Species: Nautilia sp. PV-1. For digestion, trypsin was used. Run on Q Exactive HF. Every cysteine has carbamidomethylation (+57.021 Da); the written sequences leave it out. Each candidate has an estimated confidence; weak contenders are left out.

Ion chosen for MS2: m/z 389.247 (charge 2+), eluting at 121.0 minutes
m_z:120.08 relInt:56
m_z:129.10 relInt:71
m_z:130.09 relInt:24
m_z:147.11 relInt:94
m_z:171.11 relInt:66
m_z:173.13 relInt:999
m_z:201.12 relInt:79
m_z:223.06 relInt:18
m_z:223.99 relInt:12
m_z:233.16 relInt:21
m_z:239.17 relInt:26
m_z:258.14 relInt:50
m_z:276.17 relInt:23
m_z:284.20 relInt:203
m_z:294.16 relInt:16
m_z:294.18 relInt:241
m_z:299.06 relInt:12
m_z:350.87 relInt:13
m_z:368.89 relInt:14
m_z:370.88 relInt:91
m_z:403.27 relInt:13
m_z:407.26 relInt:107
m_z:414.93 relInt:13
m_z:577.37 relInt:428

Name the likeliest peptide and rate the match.
SLGLLFK 0.98

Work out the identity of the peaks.
120.08 -> immonium F; 129.10 -> y(1)-H2O+; 130.09 -> y(1)-NH3+; 147.11 -> y(1)+; 171.11 -> int LG; 173.13 -> a(2)+; 201.12 -> b(2)+; 258.14 -> b(3)+; 276.17 -> y(2)-H2O+; 284.20 -> int LGL; 294.18 -> y(2)+; 407.26 -> y(3)+; 577.37 -> y(5)+